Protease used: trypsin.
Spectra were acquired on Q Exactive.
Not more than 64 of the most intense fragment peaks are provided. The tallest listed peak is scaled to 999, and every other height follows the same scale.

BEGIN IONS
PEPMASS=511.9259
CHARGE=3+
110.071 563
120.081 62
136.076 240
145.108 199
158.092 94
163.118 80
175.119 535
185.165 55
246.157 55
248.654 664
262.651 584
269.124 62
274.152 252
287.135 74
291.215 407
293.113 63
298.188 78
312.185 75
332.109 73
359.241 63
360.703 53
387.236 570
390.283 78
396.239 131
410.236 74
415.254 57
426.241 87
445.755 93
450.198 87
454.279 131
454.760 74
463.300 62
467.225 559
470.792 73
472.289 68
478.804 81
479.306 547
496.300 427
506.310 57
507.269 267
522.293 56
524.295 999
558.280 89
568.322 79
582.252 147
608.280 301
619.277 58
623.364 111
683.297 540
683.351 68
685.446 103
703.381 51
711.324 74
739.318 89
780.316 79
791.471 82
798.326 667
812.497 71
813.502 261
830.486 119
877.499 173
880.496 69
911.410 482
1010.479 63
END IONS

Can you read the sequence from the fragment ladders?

For precursor m/z 511.9259 and charge 3+: neutral mass 1532.756 Da.

We read the y series from the C-terminus, starting from water plus a proton (19.018):
y1 175.119: +156.101 = R
y3 467.225: +292.106 = tentatively E + Y, order unknown
y4 582.252: +115.027 = D
y5 683.297: +101.045 = T
y6 798.326: +115.029 = D
y7 911.410: +113.084 = L/I
y8 1010.479: +99.069 = V
Gap between the last y ion and the whole peptide (MH+): 523.28 = unidentified residues

The b ladder begins at 1.007 (a proton) and is read from the N-terminus:
b1 274.152: +273.145 = E with the terminal +144.10
b2 387.236: +113.084 = L/I
b3 524.295: +137.059 = H
b4 623.364: +99.069 = V

Reading, N- to C-terminus: [iTRAQ4plex]-ELHVLDTD[292.106 Da]R (unresolved stretches are given as masses). Each L may be isoleucine.

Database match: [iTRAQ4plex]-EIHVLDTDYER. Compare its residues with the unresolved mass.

292.106: YE, 292.106 by calculation
Calculated mass 1532.759 Da; observed 1532.756 Da.

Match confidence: firm, 99%
Peak annotations:
- b3, 524.30
- y6, 798.33
- b3^2, 262.65
- b2, 387.24
- immonium H, 110.07
- y3, 467.23
- y5, 683.30
- y1, 175.12
- y7, 911.41
- a3, 496.30
- b1, 274.15
- immonium Y, 136.08
- tag ion, 145.11
- y4, 582.25
- b4, 623.36
- y1-NH3, 158.09
- b6^2, 426.24
- y3-NH3, 450.20
- y6-H2O, 780.32
- b4^2, 312.19
- y2-NH3, 287.14
- internal-DTD, 332.11
- y8, 1010.48
- internal-YE, 293.11
- a2, 359.24
- internal-IHVL, 463.30
- a1, 246.16